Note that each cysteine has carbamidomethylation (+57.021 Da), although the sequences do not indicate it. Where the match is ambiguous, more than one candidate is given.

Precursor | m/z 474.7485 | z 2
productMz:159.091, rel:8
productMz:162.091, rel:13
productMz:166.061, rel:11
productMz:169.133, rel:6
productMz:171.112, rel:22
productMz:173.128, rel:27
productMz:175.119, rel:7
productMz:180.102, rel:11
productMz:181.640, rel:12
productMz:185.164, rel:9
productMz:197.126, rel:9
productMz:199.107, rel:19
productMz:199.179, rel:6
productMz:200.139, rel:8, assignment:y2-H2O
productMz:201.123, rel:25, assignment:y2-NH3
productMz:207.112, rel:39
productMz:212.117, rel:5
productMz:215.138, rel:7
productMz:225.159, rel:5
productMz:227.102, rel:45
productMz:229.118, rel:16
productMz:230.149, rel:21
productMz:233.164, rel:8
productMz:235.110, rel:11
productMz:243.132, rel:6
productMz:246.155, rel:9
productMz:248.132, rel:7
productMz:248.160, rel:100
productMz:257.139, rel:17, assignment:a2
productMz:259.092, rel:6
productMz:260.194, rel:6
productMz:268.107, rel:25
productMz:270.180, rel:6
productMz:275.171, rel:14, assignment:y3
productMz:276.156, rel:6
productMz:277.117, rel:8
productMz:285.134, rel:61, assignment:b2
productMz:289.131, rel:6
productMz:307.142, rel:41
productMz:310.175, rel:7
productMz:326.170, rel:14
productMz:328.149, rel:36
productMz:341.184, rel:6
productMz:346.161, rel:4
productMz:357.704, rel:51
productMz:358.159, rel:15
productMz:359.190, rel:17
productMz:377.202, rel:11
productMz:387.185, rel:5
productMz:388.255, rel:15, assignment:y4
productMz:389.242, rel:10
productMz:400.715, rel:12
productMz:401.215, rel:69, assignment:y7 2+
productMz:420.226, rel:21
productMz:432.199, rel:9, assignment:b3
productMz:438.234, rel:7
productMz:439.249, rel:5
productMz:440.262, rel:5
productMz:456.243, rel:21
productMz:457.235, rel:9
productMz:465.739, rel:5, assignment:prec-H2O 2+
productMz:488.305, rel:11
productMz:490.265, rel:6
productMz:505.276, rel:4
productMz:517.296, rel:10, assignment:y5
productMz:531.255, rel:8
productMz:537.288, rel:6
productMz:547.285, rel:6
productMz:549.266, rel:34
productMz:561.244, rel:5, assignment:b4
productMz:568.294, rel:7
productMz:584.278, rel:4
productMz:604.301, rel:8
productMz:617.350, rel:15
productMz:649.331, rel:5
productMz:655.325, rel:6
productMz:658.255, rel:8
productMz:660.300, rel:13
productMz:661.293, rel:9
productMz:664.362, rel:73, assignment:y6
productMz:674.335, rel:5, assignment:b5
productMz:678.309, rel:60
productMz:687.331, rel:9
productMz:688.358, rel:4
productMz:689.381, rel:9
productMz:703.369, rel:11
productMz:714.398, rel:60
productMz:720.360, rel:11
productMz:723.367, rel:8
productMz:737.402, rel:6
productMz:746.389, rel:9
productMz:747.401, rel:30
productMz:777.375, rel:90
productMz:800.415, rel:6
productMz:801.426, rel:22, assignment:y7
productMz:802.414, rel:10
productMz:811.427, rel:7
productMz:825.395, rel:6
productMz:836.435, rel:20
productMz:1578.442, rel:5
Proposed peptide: FHFEIGAK
Estimated probability: 99%
Mass error: -4.3 ppm | Explained intensity: 21% | Bonds covered: 5 of 7 | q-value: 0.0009 | Source protein: Intermembrane lipid transfer protein VPS13 (VPS13, Q07878) | Taxon: Saccharomyces cerevisiae

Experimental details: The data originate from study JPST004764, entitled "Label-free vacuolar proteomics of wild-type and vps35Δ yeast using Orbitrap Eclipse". Sample origin: Saccharomyces cerevisiae. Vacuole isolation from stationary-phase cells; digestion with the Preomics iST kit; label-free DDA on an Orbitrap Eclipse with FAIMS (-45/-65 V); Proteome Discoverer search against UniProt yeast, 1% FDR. Conditions of this sample: strain: BY4741; material: isolated vacuoles; genotype: vps35 deletion; time: stationary phase. Protease used: trypsin. Data were collected with HCD fragmentation on Orbitrap Eclipse.